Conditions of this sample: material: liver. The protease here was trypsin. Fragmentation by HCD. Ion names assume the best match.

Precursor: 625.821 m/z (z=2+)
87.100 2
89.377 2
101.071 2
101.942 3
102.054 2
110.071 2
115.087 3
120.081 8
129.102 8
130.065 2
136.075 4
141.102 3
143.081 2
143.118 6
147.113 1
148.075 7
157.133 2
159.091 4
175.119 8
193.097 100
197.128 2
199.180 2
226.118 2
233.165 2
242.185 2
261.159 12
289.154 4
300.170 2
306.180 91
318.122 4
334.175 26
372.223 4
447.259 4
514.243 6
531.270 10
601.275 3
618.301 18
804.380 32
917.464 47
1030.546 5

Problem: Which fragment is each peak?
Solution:
136.075 immonium Y
159.091 immonium W
175.119 y1
193.097 a1
197.128 int. PV
300.170 int. IW
306.180 a2
318.122 y2-NH3
334.175 b2
447.259 b3
514.243 y4-NH3
531.270 y4
601.275 y5-NH3
618.301 y5
804.380 y6
917.464 y7
1030.546 y8

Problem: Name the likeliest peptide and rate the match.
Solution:
1. (cam)-YIIWSPVC(cam)R 0.85
2. something unlisted 0.15